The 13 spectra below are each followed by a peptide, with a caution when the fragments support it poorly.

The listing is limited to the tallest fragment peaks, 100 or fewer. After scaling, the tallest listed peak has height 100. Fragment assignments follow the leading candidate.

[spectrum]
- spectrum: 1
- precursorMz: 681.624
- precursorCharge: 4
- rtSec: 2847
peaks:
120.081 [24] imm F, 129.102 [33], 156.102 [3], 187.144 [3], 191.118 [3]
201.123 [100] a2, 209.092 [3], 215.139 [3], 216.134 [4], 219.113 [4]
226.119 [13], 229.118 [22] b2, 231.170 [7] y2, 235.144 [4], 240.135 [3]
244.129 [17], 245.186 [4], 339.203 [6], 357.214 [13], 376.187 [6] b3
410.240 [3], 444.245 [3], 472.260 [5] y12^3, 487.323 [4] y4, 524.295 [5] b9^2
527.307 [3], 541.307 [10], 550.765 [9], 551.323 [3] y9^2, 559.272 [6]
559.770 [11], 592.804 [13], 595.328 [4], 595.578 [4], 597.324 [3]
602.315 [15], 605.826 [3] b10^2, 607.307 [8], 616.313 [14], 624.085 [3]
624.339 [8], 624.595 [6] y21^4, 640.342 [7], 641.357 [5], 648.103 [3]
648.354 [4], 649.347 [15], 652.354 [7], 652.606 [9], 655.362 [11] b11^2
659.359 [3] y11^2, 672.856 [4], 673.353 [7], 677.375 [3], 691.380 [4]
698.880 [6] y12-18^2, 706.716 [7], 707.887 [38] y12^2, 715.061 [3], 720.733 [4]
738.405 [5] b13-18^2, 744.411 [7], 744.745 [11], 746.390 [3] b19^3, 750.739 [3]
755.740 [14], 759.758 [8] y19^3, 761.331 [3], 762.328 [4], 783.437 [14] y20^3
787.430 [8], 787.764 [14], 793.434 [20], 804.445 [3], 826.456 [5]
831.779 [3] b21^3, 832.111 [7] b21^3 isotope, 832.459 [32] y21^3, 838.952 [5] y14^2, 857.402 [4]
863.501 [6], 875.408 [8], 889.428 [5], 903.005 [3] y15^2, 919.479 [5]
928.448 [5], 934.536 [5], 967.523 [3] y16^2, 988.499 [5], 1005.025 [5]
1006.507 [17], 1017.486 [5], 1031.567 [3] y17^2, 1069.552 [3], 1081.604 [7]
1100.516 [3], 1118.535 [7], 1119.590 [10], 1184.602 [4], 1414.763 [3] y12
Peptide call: DIFASKKEKYVPSEQRKSDQKLV 99%
Cleavages seen: 13 of 22

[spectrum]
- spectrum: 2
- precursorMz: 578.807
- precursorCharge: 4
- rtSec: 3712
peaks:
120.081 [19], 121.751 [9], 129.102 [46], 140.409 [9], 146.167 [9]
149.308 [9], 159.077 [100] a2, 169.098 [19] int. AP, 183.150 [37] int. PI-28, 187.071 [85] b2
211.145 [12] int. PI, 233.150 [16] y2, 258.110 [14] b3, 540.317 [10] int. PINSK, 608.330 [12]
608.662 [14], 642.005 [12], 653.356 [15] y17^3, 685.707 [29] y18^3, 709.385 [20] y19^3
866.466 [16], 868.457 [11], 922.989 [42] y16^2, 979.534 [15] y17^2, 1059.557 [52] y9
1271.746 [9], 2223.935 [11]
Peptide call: DAAPINSKNVDKPVC(+57.02)RLSNTL 90%
Cleavages seen: 6 of 20

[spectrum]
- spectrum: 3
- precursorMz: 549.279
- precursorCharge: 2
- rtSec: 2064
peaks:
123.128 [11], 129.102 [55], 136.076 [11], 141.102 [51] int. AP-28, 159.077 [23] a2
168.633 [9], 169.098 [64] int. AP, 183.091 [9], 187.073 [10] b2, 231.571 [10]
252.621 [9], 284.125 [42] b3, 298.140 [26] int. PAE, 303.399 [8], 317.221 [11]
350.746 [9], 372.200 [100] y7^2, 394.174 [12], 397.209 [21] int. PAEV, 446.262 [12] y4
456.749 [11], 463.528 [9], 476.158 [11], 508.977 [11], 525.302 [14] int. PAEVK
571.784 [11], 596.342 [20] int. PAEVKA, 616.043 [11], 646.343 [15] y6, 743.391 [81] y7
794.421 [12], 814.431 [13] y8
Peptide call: DAPAPAEVKAE 99%
Cleavages seen: 5 of 10

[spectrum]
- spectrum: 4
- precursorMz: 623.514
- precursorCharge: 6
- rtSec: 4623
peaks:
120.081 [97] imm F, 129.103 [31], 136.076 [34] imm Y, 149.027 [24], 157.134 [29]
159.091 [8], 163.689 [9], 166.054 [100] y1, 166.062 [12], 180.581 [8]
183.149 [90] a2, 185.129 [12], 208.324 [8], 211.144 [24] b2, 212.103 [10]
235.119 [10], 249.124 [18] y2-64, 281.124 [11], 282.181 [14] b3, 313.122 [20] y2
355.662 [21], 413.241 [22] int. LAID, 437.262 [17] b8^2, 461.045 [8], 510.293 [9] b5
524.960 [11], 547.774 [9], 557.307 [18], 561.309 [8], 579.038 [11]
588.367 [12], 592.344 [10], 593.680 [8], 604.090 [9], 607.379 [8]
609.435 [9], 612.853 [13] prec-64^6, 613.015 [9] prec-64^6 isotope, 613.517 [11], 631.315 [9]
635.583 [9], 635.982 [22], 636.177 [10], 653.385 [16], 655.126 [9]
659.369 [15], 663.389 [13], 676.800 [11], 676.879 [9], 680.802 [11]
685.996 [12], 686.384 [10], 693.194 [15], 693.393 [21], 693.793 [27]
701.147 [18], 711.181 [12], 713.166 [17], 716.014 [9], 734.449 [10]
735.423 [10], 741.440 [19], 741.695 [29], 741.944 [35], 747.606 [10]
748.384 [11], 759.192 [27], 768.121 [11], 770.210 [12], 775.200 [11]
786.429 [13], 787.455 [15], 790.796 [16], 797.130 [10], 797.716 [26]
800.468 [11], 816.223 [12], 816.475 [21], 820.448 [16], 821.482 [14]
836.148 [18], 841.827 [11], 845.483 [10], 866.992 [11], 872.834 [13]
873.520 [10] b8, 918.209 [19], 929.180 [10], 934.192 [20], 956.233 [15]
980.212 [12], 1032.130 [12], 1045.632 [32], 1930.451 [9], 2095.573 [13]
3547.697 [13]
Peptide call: PLAIDLLHPSPASEKRKHKLKRLVPHPNSYFM(+15.99) 60%

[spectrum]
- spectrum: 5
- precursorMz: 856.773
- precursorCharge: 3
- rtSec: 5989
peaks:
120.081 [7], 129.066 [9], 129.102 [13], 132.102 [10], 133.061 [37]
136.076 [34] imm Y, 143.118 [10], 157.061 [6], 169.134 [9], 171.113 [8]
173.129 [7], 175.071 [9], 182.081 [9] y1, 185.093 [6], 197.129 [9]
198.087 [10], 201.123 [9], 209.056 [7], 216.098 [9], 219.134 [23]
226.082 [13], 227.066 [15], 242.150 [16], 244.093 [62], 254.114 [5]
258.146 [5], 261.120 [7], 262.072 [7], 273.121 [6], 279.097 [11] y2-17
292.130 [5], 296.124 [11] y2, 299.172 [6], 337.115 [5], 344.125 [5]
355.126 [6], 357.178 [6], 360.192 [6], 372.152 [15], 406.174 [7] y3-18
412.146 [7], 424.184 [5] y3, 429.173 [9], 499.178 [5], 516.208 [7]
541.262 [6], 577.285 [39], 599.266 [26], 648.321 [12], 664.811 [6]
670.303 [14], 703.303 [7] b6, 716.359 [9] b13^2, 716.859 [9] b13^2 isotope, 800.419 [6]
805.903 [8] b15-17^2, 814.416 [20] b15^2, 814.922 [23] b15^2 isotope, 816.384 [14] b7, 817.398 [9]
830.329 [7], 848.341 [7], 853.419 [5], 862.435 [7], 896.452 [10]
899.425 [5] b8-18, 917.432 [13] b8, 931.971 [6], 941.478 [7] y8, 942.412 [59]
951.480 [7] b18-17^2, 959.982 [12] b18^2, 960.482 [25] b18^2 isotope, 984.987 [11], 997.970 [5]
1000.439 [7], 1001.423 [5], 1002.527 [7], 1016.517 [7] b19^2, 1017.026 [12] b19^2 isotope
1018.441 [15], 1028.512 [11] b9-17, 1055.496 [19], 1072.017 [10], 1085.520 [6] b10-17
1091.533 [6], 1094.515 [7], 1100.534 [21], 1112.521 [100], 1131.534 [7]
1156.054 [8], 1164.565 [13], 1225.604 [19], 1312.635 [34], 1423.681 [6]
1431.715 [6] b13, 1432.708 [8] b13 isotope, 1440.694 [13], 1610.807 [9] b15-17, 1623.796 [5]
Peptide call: DRSQSELTKGDTLPVYAGLLQNY 90%
Cleavages seen: 10 of 22

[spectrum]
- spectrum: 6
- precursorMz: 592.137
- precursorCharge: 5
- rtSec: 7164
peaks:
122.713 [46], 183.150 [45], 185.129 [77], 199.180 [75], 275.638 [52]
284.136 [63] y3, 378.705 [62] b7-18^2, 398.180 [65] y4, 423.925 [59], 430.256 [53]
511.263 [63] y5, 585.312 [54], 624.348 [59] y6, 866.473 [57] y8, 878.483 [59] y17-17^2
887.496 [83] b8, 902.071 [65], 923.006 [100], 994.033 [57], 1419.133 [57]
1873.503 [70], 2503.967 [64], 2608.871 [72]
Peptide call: DKKGFTPLILAATAGHEKIVEILLNHGA 60%

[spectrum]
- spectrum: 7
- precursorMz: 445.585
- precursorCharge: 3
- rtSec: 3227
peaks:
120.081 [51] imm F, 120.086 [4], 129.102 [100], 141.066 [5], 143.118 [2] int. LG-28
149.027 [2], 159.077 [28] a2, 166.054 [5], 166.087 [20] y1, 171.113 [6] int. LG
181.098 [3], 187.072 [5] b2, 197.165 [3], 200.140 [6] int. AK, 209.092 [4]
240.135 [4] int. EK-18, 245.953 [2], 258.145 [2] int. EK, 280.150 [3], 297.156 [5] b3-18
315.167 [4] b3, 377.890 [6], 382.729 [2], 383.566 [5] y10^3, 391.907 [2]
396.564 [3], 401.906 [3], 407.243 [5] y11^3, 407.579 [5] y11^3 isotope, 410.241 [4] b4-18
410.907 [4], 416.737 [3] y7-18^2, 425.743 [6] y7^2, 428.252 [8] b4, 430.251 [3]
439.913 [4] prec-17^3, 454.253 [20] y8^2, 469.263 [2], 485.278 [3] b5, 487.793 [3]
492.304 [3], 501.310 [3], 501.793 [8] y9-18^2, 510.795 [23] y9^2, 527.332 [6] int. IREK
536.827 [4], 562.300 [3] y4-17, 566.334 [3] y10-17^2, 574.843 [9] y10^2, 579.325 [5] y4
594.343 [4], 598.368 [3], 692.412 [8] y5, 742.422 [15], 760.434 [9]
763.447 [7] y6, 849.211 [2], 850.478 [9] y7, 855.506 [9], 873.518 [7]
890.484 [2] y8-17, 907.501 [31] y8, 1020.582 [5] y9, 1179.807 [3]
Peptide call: DAKLGSAIREKF 99%
Cleavages seen: 9 of 11

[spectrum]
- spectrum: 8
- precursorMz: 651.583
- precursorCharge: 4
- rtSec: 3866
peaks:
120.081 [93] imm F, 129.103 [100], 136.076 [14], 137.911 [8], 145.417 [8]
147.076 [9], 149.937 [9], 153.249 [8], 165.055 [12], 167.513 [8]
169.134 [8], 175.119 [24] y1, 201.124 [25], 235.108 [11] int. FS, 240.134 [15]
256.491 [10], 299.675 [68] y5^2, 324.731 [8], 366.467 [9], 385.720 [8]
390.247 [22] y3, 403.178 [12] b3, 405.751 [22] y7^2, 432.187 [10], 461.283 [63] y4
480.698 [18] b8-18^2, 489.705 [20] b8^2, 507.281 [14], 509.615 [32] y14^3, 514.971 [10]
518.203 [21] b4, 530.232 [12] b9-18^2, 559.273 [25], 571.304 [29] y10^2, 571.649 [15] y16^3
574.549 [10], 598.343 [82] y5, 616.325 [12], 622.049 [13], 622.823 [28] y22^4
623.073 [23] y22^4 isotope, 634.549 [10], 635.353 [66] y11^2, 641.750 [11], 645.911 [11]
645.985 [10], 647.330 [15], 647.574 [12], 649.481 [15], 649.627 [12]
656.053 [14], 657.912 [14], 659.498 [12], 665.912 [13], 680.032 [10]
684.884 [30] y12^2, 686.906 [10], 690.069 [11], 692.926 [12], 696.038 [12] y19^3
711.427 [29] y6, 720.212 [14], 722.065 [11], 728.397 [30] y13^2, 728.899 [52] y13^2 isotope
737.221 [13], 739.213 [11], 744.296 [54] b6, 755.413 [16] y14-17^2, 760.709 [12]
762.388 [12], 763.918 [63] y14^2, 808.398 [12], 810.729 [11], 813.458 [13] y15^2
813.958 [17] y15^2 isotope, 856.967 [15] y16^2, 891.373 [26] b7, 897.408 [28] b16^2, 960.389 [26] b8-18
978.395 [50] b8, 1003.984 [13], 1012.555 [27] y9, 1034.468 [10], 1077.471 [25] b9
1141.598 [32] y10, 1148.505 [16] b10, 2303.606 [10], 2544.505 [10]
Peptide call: DMRDPEFSVASVKESDVIHASKR 90%
Cleavages seen: 18 of 22

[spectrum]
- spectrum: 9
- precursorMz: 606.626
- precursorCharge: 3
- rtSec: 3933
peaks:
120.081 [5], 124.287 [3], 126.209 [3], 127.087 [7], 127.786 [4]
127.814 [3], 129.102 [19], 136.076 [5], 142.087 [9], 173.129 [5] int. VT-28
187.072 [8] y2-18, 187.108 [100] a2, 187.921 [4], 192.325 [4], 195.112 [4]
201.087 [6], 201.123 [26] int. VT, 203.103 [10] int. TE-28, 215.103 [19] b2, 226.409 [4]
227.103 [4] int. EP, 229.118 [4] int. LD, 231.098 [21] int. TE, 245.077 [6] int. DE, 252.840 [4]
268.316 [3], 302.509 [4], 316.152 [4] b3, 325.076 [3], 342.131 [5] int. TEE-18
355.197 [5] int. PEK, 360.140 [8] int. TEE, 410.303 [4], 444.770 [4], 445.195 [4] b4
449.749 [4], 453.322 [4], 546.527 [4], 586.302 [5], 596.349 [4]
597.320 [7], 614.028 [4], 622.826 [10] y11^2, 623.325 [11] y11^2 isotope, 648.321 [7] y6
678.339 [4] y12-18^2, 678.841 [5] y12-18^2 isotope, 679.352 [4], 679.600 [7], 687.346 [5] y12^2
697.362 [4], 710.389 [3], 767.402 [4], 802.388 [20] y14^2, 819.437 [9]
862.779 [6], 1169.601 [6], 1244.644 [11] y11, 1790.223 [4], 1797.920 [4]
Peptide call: DVTEEPEKEIKSLDEG 90%
Cleavages seen: 5 of 15

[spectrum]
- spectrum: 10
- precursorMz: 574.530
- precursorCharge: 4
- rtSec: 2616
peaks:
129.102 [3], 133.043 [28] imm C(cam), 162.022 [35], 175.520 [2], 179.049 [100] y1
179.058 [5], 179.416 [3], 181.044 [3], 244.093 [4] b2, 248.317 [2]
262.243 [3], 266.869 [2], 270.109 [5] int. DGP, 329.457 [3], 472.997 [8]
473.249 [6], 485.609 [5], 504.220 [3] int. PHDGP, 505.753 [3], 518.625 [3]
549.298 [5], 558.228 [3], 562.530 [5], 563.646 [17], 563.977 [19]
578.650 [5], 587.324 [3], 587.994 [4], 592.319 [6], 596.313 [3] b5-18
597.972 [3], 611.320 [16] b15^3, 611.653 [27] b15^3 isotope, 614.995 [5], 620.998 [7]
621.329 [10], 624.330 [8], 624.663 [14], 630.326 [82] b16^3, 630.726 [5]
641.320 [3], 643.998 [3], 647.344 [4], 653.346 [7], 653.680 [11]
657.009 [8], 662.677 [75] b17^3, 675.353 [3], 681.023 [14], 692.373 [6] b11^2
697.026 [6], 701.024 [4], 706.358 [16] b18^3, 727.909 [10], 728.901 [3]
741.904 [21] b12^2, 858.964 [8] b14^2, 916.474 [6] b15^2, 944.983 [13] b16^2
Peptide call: DQIRTIDRKQEVPHDGPMC(+57.02) 90%
Cleavages seen: 8 of 18

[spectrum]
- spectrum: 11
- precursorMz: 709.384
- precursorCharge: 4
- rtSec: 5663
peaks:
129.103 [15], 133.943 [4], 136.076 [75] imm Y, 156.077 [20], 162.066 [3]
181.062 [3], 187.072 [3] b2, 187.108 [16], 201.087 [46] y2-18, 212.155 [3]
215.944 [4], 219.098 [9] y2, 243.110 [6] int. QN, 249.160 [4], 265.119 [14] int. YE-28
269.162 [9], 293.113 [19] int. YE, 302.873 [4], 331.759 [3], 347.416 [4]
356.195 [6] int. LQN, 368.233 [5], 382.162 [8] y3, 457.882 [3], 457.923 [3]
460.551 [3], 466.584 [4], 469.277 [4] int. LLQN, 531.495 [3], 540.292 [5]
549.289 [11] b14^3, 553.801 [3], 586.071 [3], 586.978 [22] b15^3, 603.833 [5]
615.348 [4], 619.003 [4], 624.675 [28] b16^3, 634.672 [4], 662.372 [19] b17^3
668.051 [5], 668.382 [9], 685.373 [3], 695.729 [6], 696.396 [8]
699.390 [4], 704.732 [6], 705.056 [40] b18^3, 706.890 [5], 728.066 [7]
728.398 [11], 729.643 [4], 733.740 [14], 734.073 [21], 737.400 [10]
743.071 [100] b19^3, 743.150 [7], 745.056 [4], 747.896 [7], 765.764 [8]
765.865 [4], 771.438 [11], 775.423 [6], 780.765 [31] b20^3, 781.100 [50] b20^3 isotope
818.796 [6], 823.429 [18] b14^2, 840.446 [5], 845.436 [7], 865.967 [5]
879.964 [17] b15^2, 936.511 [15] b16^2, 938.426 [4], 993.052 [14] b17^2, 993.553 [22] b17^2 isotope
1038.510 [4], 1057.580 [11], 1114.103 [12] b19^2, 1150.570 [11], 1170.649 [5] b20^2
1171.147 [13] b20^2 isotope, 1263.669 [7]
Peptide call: DALHKEKQRVDSTHLLLQNLLYEA 90%
Cleavages seen: 10 of 23

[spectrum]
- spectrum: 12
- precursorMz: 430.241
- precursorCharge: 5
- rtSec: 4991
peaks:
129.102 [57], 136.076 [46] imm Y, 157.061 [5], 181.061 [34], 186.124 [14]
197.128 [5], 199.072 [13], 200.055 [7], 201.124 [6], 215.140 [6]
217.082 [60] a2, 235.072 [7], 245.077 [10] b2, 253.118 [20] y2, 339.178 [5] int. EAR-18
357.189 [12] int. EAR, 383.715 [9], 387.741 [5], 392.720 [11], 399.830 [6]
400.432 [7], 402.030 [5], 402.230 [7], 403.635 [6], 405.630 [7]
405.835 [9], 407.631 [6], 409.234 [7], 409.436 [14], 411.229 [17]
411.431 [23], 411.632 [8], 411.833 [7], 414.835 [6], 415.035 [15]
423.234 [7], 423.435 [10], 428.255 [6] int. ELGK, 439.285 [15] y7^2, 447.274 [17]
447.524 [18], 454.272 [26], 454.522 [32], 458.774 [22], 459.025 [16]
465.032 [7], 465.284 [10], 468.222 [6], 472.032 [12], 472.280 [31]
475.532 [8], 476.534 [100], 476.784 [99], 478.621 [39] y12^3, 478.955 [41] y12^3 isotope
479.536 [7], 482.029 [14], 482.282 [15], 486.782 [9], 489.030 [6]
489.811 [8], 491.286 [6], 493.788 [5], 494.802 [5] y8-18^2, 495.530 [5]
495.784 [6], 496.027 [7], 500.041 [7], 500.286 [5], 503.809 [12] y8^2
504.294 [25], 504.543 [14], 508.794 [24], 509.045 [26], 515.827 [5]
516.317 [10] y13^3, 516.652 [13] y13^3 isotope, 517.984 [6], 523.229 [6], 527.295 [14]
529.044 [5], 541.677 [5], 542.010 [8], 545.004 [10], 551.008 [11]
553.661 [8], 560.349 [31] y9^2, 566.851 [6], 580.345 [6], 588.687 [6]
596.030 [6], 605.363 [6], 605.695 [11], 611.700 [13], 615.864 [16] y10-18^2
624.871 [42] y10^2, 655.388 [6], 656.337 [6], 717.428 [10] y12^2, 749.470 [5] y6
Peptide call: DEARELGKELEKLRKVYA 99%
Cleavages seen: 9 of 17

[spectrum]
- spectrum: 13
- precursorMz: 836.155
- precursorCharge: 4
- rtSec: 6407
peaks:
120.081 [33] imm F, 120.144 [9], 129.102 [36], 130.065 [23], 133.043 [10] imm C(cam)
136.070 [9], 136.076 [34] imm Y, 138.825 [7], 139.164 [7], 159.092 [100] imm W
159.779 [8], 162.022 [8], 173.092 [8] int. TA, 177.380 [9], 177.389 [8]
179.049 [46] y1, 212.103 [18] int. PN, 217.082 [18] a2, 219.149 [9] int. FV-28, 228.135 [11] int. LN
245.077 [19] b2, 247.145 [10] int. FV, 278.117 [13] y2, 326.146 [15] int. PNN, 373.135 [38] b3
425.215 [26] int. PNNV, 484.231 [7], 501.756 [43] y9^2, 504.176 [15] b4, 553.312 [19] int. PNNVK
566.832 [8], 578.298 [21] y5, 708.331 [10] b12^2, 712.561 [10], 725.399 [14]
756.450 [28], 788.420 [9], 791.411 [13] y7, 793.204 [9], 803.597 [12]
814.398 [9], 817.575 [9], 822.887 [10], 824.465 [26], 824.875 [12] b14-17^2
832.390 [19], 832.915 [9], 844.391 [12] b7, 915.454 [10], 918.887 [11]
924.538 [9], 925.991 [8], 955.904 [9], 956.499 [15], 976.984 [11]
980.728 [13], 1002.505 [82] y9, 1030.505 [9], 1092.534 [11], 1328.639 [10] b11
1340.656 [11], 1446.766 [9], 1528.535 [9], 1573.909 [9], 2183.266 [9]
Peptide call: DEQMLNIQNKNSSYFVEWIPNNVKTAVC(+57.02) 90%
Cleavages seen: 11 of 27

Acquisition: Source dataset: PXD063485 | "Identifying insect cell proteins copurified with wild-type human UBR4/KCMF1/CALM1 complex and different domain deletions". Material from Trichoplusia ni was analysed. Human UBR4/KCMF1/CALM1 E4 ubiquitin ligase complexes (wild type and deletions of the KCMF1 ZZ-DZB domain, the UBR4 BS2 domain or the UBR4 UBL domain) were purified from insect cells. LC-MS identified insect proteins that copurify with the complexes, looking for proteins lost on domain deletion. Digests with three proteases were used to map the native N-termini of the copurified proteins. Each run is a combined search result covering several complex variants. Peptides were generated by digestion with Asp-N. These are HCD spectra acquired on Orbitrap Exploris 480.